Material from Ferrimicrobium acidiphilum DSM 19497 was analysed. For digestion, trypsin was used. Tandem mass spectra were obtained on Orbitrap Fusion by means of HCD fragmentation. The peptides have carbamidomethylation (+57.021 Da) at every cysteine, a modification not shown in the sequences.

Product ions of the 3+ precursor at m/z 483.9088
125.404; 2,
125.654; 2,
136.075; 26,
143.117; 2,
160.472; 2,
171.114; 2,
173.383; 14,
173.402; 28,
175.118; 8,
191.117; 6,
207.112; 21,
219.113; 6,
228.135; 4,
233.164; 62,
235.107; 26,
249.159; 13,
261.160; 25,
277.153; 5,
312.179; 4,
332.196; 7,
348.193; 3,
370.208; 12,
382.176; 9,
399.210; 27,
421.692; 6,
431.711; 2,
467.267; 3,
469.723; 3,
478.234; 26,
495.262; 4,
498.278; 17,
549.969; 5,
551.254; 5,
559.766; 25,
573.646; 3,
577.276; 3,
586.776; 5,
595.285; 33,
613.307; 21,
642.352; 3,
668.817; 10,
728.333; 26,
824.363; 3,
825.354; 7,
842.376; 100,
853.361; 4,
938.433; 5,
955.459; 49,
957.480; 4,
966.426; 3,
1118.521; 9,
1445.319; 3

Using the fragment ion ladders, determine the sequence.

The precursor has m/z 483.9088 and charge 3+, which gives a neutral mass of 1448.705 Da.

For the y series, read from the C-terminus and start from water plus a proton (19.018):
y1 175.118: +156.100 = R
y2 312.179: +137.061 = H
y3 399.210: +87.031 = S
y4 498.278: +99.068 = V
y5 613.307: +115.029 = D
y6 728.333: +115.026 = D
y7 842.376: +114.043 = N
y8 955.459: +113.083 = L/I
y9 1118.521: +163.062 = Y
Last y ion to whole peptide (MH+): 331.19 = unidentified residues

b series from the N-terminal end, starting value H+ (1.007):
b2 261.160: +260.153 = maybe F + L/I; order not shown
b3 332.196: +71.036 = A
b4 495.262: +163.066 = Y

Together the steps give <gap 260.153>AYLNDDVSHR, with each open stretch written as its mass. L = Leu or Ile.

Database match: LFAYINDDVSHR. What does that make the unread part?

LF accounts for the 260.153 gap (calc. 260.152).
Whole peptide: calculated 1448.705 Da, measured 1448.705.

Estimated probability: 99%
Peaks accounted for: {"immonium Y": 136.08, "y1": 175.12, "FA-CO internal": 191.12, "AY-CO internal": 207.11, "FA internal": 219.11, "IN internal": 228.14, "a2": 233.16, "AY internal": 235.11, "YI-CO internal": 249.16, "b2": 261.16, "YI internal": 277.15, "y2": 312.18, "b3": 332.20, "AYI internal": 348.19, "FAY internal": 382.18, "y3": 399.21, "y7 2+": 421.69, "a4": 467.27, "y8-NH3 2+": 469.72, "y8 2+": 478.23, "b4": 495.26, "y4": 498.28, "y9-NH3 2+": 551.25, "y9 2+": 559.77, "y10-NH3 2+": 586.78, "y10 2+": 595.29, "y5": 613.31, "y11 2+": 668.82, "y6": 728.33, "y7-H2O": 824.36, "y7-NH3": 825.35, "y7": 842.38, "y8-NH3": 938.43, "y8": 955.46, "y9": 1118.52}